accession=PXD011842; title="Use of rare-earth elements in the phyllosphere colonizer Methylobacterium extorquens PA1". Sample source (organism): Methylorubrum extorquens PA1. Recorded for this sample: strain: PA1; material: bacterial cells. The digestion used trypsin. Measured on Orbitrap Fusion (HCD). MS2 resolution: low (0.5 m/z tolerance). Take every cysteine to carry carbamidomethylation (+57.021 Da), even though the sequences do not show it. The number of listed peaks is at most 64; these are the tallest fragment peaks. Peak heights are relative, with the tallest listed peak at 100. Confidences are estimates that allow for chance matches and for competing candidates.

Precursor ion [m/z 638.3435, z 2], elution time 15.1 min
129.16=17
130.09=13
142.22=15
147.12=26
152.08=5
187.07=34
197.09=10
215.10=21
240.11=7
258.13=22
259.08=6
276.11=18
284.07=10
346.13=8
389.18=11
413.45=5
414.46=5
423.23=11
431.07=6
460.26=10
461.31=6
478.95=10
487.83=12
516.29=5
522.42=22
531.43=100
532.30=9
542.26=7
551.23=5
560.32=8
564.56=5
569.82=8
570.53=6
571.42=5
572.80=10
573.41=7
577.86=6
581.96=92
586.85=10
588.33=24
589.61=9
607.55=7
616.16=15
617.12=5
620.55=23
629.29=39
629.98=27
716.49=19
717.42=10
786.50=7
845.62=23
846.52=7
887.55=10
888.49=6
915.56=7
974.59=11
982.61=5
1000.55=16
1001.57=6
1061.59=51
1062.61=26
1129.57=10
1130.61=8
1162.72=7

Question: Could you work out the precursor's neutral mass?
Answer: 1274.672 Da, where the mass equals 2 times (m/z − 1.00728).

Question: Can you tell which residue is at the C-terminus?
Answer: Lysine, i.e. K.

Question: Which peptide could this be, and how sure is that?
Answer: {"LTSEEKQALEK": "confident, 99%"}

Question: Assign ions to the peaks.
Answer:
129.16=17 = y1-H2O
130.09=13 = ?
142.22=15 = ?
147.12=26 = y1
152.08=5 = ?
187.07=34 = a2
197.09=10 = b2-H2O
215.10=21 = b2
240.11=7 = ?
258.13=22 = y2-H2O
259.08=6 = ?
276.11=18 = y2
284.07=10 = ?
346.13=8 = ?
389.18=11 = y3
413.45=5 = ?
414.46=5 = ?
423.23=11 = y7^2
431.07=6 = ?
460.26=10 = y4
461.31=6 = ?
478.95=10 = y8-H2O^2
487.83=12 = y8^2
516.29=5 = ?
522.42=22 = y9-H2O^2
531.43=100 = y9^2
532.30=9 = ?
542.26=7 = b5-H2O
551.23=5 = ?
560.32=8 = b5
564.56=5 = ?
569.82=8 = ?
570.53=6 = ?
571.42=5 = ?
572.80=10 = y10-H2O^2
573.41=7 = ?
577.86=6 = ?
581.96=92 = y10^2
586.85=10 = ?
588.33=24 = y5
589.61=9 = ?
607.55=7 = ?
616.16=15 = ?
617.12=5 = ?
620.55=23 = ?
629.29=39 = p-H2O^2
629.98=27 = ?
716.49=19 = y6
717.42=10 = y6 isotope
786.50=7 = ?
845.62=23 = y7
846.52=7 = y7 isotope
887.55=10 = b8
888.49=6 = b8 isotope
915.56=7 = ?
974.59=11 = y8
982.61=5 = b9-H2O
1000.55=16 = b9
1001.57=6 = b9 isotope
1061.59=51 = y9
1062.61=26 = y9 isotope
1129.57=10 = b10
1130.61=8 = b10 isotope
1162.72=7 = y10